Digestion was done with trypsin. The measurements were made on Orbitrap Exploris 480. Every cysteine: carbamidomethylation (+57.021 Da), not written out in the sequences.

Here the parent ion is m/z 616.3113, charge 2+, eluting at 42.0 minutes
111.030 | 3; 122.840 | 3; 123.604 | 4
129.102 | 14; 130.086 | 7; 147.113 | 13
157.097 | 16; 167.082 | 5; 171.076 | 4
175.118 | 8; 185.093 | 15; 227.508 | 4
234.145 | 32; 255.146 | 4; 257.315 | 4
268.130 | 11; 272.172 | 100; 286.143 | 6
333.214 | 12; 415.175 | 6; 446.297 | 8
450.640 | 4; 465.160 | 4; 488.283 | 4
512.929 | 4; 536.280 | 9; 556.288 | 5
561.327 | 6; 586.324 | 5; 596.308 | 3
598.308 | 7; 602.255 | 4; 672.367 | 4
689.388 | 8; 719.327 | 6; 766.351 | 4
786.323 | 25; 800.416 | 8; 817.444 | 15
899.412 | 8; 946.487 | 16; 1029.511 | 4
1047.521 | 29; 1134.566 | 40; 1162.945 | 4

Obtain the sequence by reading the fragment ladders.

At charge 2+, a precursor m/z of 616.3113 gives a neutral mass of 1230.608 Da.

y series read C-terminus first; origin at water plus a proton (19.018):
y1 147.113: +128.095 = K
y2 234.145: +87.032 = S
y3 333.214: +99.069 = V
y4 446.297: +113.083 = L/I
y5 561.327: +115.030 = D
y6 689.388: +128.061 = Q
y7 817.444: +128.056 = Q
y8 946.487: +129.043 = E
y9 1047.521: +101.034 = T
y10 1134.566: +87.045 = S
Final y -> MH+: 97.05 = P

From a start of one proton (1.007), the b ions read from the N-terminal end:
b2 185.093: +184.086 = perhaps P + S (order unknown)
b3 286.143: +101.050 = T
b(n) 786.323: +500.180 = a gap that this step does not resolve
b(n) 899.412: +113.089 = L/I
MH+ less water exceeds the last b ion by 314.19, corresponding to perhaps K + W (order unknown)

The peptide in the match is PSTEQQDIVSK, at 1230.609 Da by calculation. The ladders do not distinguish L from I.

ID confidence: 0.99
Fragment assignments: 129.102 (y1-H2O), 130.086 (y1-NH3), 147.113 (y1), 157.097 (a2), 167.082 (b2-H2O), 185.093 (b2), 234.145 (y2), 268.130 (b3-H2O), 286.143 (b3), 333.214 (y3), 446.297 (y4), 561.327 (y5), 689.388 (y6), 786.323 (b7), 800.416 (y7-NH3), 817.444 (y7), 899.412 (b8), 946.487 (y8), 1029.511 (y9-H2O), 1047.521 (y9), 1134.566 (y10)